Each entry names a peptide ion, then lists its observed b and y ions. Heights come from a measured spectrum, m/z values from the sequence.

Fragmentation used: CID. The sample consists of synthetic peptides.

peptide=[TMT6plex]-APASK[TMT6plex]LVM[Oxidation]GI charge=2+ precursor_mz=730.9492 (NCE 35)
301.207 [49] b1
336.159 [5] y3
435.227 [2] y4
457.297 [11] b5++
469.297 [5] b3
513.839 [30] b6++
548.311 [21] y5
556.329 [4] b4
563.373 [100] b7++
580.849 [28] y9++
636.891 [56] b8++
665.402 [24] b9++
905.569 [3] y6
913.587 [4] b5
992.601 [4] y7
1026.671 [6] b6
1125.740 [9] b7
1160.691 [73] y9

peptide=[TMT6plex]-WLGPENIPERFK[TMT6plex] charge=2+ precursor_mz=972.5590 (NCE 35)
376.276 [10] y1
416.250 [42] b1
523.344 [7] y2
529.334 [40] b2
566.837 [5] y7++
586.355 [27] b3
679.445 [42] y3
683.408 [1] b4
708.396 [13] y10++
711.391 [12] b10++
764.938 [22] y11++
784.925 [6] b11++
808.488 [3] y4
812.450 [30] b5
905.541 [65] y5
926.493 [36] b6
1018.625 [14] y6
1039.577 [44] b7
1132.668 [38] y7
1136.630 [2] b8
1261.710 [2] y8
1265.673 [24] b9
1358.763 [43] y9
1415.784 [100] y10
1421.774 [3] b10
1528.869 [48] y11
1568.842 [8] b11

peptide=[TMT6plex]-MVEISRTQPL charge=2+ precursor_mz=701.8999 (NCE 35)
229.155 [17] y2
361.211 [33] b1
458.261 [5] y4
460.279 [21] b2
472.264 [4] y8++
473.273 [22] b6++
521.798 [1] y9++
523.797 [10] b7++
587.826 [100] b8++
589.322 [78] b3
614.362 [10] y5
636.353 [23] b9++
789.438 [13] b5
814.478 [38] y7
943.521 [38] y8
945.539 [8] b6
1042.589 [53] y9
1046.587 [6] b7
1174.645 [26] b8

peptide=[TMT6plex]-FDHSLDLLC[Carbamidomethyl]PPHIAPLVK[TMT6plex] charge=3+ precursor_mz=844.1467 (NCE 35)
315.166 [2] b3++
343.244 [2] y4++
358.682 [1] b4++
376.276 [19] y1
377.239 [6] b1
415.224 [1] b5++
472.737 [28] b6++
475.344 [10] y2
492.266 [26] b2
503.834 [13] y7++
529.279 [22] b7++
552.361 [4] y8++
585.821 [9] b8++
588.428 [6] y3
600.887 [100] y9++
629.324 [6] b3
665.837 [9] b9++
680.902 [13] y10++
685.481 [96] y4
714.363 [4] b10++
716.357 [4] b4
737.444 [3] y11++
756.518 [78] y5
793.986 [33] y12++
829.441 [5] b5
831.419 [23] b12++
851.500 [2] y13++
869.602 [24] y6
887.961 [38] b13++
908.042 [3] y14++
923.480 [58] b14++
944.468 [33] b6
951.558 [3] y15++
972.006 [2] b15++
1006.661 [12] y7
1020.087 [26] y16++
1028.548 [3] b16++
1057.552 [10] b7
1077.601 [7] y17++
1103.714 [15] y8
1170.636 [20] b8
1200.767 [20] y9
1330.666 [30] b9
1360.797 [3] y10

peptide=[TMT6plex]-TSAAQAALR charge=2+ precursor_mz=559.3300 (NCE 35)
175.119 [42] y1
288.203 [9] y2
315.190 [4] y6++
331.218 [28] b1
350.709 [1] y7++
359.240 [20] y3
394.225 [2] y8++
418.250 [13] b2
430.277 [15] y4
489.287 [49] b3
629.373 [20] y6
688.383 [38] b5
700.410 [16] y7
759.420 [50] b6
787.442 [54] y8
830.457 [100] b7
943.541 [66] b8

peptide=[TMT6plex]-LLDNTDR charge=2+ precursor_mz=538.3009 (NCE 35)
175.119 [25] y1
290.146 [2] y2
343.254 [13] b1
391.194 [1] y3
456.338 [14] b2
505.237 [98] y4
571.365 [100] b3
620.263 [7] y5
685.408 [9] b4
733.348 [17] y6
786.456 [7] b5
901.483 [73] b6

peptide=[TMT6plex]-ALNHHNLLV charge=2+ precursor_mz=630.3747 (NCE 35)
401.730 [7] b5++
458.297 [30] y4
515.293 [88] b7++
528.334 [3] b3
571.835 [100] b8++
595.356 [5] y5
665.393 [11] b4
732.415 [1] y6
802.452 [6] b5

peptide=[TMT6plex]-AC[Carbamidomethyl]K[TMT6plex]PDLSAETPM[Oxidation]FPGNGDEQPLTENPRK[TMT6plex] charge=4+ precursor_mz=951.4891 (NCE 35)
372.240 [3] y4++
376.276 [10] y1
515.791 [83] b5++
572.333 [7] b6++
592.353 [23] y8++
615.849 [10] b7++
627.660 [13] y15+++
629.430 [7] y3
651.368 [13] b8++
656.383 [13] y9++
676.683 [7] y16+++
715.889 [53] b9++
720.904 [40] y10++
743.473 [10] y4
758.046 [60] y18+++
766.413 [93] b10++
791.728 [20] y19+++
806.928 [20] y12++
814.940 [17] b11++
818.496 [7] b3
858.422 [7] y21+++
863.950 [13] y13++
872.515 [10] y5
887.432 [77] y22+++
888.457 [37] b12++
892.460 [27] y14++
915.549 [100] b4
925.127 [53] y23+++
940.987 [40] y15++
961.991 [10] b13++
973.563 [7] y6
995.820 [7] y25+++
1014.521 [20] y16++
1030.576 [13] b5
1039.029 [3] b15++
1086.647 [3] y7
1088.039 [10] y17++
1096.050 [13] b16++
1124.561 [3] b17++
1136.565 [73] y18++
1143.660 [7] b6
1168.250 [13] y27+++
1182.074 [20] b18++
1183.700 [17] y8
1187.089 [23] y19++
1230.692 [3] b7
1251.610 [7] y20++
1287.129 [7] y21++
1301.729 [13] b8
1310.625 [10] b20++
1311.758 [10] y9
1387.187 [57] y23++
1430.771 [10] b9
1440.801 [7] y10
1530.738 [7] b24++
1531.819 [33] b10

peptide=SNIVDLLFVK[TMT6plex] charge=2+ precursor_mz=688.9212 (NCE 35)
315.166 [15] b3
376.276 [100] y1
414.235 [10] b4
424.794 [2] y5++
475.344 [67] y2
482.307 [2] y6++
529.262 [25] b5
531.842 [4] y7++
588.384 [4] y8++
622.413 [71] y3
642.346 [48] b6
645.405 [21] y9++
735.497 [27] y4
755.430 [40] b7
848.581 [17] y5
902.498 [42] b8
963.608 [12] y6
1001.567 [77] b9
1062.676 [6] y7

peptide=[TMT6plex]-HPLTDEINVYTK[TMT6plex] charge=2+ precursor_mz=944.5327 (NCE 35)
367.229 [45] b1
376.276 [8] y1
464.282 [1] b2
477.323 [11] y2
575.309 [1] b8++
577.366 [5] b3
624.843 [1] b9++
640.387 [25] y3
678.414 [3] b4
739.455 [8] y4
761.422 [4] y11++
793.441 [36] b5
853.498 [19] y5
922.483 [19] b6
966.582 [12] y6
1035.567 [7] b7
1095.625 [35] y7
1149.610 [8] b8
1210.652 [12] y8
1248.679 [12] b9
1311.699 [11] y9
1411.742 [7] b10
1424.783 [3] y10
1512.790 [2] b11
1521.836 [100] y11

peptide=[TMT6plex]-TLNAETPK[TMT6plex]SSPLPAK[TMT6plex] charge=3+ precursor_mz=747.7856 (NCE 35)
272.686 [1] y3++
329.228 [2] y4++
331.218 [8] b1
376.276 [37] y1
377.755 [5] y5++
444.302 [8] b2
447.313 [3] y2
464.787 [1] y7++
544.366 [85] y3
558.345 [16] b3
629.382 [17] b4
643.416 [73] y8++
657.450 [53] y4
691.942 [100] y9++
700.911 [33] b9++
754.502 [35] y5
758.425 [26] b5
792.953 [5] b11++
806.987 [14] y11++
841.534 [23] y6
842.506 [20] y12++
849.496 [62] b12++
859.472 [29] b6
898.022 [1] b13++
899.527 [32] y13++
928.567 [17] y7
933.540 [19] b14++
956.525 [18] b7
1382.877 [4] y9
1483.925 [1] y10
1487.847 [1] b10
1697.984 [2] b12
1911.132 [1] y14

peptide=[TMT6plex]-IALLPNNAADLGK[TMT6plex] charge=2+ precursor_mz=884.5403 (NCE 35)
343.254 [11] b1
376.276 [2] y1
414.291 [25] b2
433.297 [7] y2
527.375 [52] b3
546.381 [25] y3
564.814 [2] y9++
640.460 [55] b4
661.408 [6] y4
732.445 [5] y5
803.482 [4] y6
851.555 [2] b6
917.525 [3] y7
965.598 [2] b7
1031.568 [3] y8
1036.635 [3] b8
1107.672 [2] b9
1128.621 [100] y9
1222.699 [15] b10
1241.705 [17] y10
1335.783 [3] b11
1354.789 [8] y11
1392.805 [1] b12
1425.826 [11] y12

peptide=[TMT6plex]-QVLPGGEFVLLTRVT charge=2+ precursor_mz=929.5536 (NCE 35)
358.229 [23] b1
375.235 [1] y3
457.297 [49] b2
476.283 [2] y4
570.381 [56] b3
589.367 [3] y5
667.434 [3] b4
701.409 [3] y13++
702.451 [5] y6
724.456 [4] b5
750.943 [2] y14++
781.477 [5] b6
801.519 [5] y7
820.490 [56] b13++
870.024 [35] b14++
910.520 [15] b7
948.588 [11] y8
1057.588 [10] b8
1077.630 [2] y9
1134.652 [5] y10
1156.656 [12] b9
1191.673 [9] y11
1269.740 [9] b10
1288.726 [100] y12
1382.824 [5] b11
1401.810 [24] y13
1483.872 [2] b12
1500.878 [4] y14

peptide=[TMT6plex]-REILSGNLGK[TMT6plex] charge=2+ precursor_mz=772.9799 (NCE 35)
359.226 [3] y5++
376.276 [47] y1
386.271 [55] b1
414.761 [3] b5++
433.297 [62] y2
459.285 [4] y7++
500.293 [6] b7++
515.314 [33] b2
515.827 [16] y8++
546.381 [36] y3
556.835 [5] b8++
585.346 [8] b9++
628.398 [23] b3
660.424 [20] y4
717.446 [59] y5
741.482 [68] b4
804.478 [72] y6
828.514 [16] b5
885.536 [10] b6
917.562 [50] y7
999.578 [35] b7
1030.646 [73] y8
1112.662 [30] b8
1159.688 [100] y9
1169.684 [39] b9